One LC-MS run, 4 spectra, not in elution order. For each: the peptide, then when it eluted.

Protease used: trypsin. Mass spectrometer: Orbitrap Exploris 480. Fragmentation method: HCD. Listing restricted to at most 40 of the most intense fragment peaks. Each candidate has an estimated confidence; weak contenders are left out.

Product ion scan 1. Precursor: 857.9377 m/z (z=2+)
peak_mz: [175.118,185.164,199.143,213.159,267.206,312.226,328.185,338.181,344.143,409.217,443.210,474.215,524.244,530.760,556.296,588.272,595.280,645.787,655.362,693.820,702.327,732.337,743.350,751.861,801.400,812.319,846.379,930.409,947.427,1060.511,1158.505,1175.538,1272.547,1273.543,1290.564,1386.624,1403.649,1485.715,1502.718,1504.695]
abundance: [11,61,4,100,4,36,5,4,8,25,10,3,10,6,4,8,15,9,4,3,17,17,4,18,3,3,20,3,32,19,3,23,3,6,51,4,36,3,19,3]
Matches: {"LVVIDDLTNHADAYR": "99%"}
Peak identities: y1 175.118, a2 185.164, internal VV 199.143, b2 213.159, b3 312.226, internal VID 328.185, y2 338.181, internal IDD 344.143, y3 409.217, internal VIDD 443.210, y8^2 474.215, y4 524.244, y9^2 530.760, y10^2 588.272, y5 595.280, y11^2 645.787, b6 655.362, y12-NH3^2 693.820, y12^2 702.327, y6 732.337, y13-NH3^2 743.350, y13^2 751.861, y14^2 801.400, y7 846.379, y8-NH3 930.409, y8 947.427, y9 1060.511, y10-NH3 1158.505, y10 1175.538, y11-H2O 1272.547, y11-NH3 1273.543, y11 1290.564, y12-NH3 1386.624, y12 1403.649, y13 1502.718
Eluted at 52.9 min

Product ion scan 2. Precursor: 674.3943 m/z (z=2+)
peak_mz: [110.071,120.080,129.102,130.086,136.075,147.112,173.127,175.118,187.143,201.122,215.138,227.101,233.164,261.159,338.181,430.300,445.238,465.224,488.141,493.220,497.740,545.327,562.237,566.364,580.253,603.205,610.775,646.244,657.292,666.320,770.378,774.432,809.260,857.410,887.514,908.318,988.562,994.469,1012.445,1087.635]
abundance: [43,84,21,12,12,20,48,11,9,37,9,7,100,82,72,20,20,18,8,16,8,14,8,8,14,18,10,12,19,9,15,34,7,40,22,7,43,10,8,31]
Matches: {"FLVTLTQN[+0.9840]GLIK": "99%"}
Peak identities: imm(F) 120.080, y1-H2O 129.102, y1-NH3 130.086, y1 147.112, internal VT-CO 173.127, internal TL-CO 187.143, internal VT 201.122, internal TL 215.138, a2 233.164, b2 261.159, y4 430.300, y5 545.327, y7 774.432, y8 887.514, y9 988.562, y10 1087.635
Eluted at 49.6 min

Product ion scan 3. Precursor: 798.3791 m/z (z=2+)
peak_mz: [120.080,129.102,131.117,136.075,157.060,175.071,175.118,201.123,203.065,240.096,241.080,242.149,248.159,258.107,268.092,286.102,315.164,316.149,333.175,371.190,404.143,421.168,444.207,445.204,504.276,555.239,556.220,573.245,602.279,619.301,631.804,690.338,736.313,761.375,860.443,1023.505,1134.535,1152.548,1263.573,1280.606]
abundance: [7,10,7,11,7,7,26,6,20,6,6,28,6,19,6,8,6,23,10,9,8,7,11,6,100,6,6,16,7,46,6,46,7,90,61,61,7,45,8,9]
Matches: {"SDLQEYVAAN[+0.9840]SLER": "99%"}
Peak identities: imm(Y) 136.075, a2 175.071, y1 175.118, internal SL 201.123, b2 203.065, internal QE-H2O 240.096, internal LQ 242.149, internal QE 258.107, b3 316.149, internal LQE 371.190, internal QEY 421.168, b4 444.207, y4 504.276, b5-H2O 555.239, b5-NH3 556.220, b5 573.245, y5-NH3 602.279, y5 619.301, y11-H2O^2 631.804, y6 690.338, b6 736.313, y7 761.375, y8 860.443, y9 1023.505, y10-H2O 1134.535, y10 1152.548, y11-NH3 1263.573, y11 1280.606
Eluted at 36.6 min

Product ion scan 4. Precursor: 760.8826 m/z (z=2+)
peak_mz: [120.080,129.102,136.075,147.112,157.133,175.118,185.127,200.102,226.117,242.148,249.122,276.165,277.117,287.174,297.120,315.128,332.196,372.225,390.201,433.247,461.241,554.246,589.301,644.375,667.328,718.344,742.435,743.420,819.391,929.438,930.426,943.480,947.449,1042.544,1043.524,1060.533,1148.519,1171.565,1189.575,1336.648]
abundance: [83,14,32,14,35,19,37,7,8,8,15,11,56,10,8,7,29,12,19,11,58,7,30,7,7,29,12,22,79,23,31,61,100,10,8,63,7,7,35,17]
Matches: {"ALFEIQTEQGQTR": "99%"}
Peak identities: imm(F) 120.080, a2 157.133, y1 175.118, b2 185.127, internal IQ 242.148, internal FE-CO 249.122, y2 276.165, internal FE 277.117, internal EQG-H2O 297.120, internal EQG 315.128, b3 332.196, internal LFE 390.201, b4 461.241, y5 589.301, y6 718.344, y7 819.391, y8-H2O 929.438, y8-NH3 930.426, y8 947.449, b9 1060.533, y10-H2O 1171.565, y10 1189.575, y11 1336.648
Eluted at 37.9 min